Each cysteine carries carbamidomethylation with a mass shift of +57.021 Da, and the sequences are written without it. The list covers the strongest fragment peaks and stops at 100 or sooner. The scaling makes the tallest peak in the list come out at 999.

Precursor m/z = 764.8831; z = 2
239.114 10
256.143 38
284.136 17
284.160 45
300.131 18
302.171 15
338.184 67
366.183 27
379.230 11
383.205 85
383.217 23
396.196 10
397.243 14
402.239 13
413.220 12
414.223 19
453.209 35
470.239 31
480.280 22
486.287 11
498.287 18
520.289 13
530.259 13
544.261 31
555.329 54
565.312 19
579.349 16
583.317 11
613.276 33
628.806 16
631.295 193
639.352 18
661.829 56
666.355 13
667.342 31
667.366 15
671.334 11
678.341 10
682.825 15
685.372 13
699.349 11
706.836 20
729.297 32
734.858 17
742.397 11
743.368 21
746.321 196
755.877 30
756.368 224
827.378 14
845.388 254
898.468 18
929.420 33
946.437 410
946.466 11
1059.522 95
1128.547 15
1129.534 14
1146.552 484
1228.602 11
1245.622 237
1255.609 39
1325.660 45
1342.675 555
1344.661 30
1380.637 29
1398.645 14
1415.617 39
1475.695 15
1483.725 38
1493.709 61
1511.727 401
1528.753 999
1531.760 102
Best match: WPVSLTVDSMTHR
Estimated probability: 99%
Modifications: none
Chemical formula: C67H105N19O20S
Calculated mass: 1527.7504 Da
Mass error: +0.8 ppm
Explained intensity: 77%
Bond coverage: 10 of 12
Neutral mass: 1527.752 Da
Order not shown by the fragments: T11-R13
Marked peaks:
int TH 239.11
a2 256.14
b2 284.14
int PVS 284.16
int SLT 302.17
b3 383.21
y3-NH3 396.20
int PVSL 397.24
y3 413.22
b4 470.24
int PVSLT 498.29
y9++ 530.26
y4 544.26
a5 555.33
b5-H2O 565.31
b5 583.32
y5-H2O 613.28
y5 631.30
b6-H2O 666.36
y6-NH3 729.30
y6 746.32
parent-H2O++ 755.88
parent-NH3++ 756.37
y7-H2O 827.38
y7 845.39
b8 898.47
y8-NH3 929.42
y8 946.44
y9 1059.52
y10-H2O 1128.55
y10-NH3 1129.53
y10 1146.55
y11-NH3 1228.60
y11 1245.62
y12-NH3 1325.66
y12 1342.68
parent 1528.75

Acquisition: Enzyme used for proteolysis: trypsin. The mass spectrometer used for acquisition was timsTOF Pro.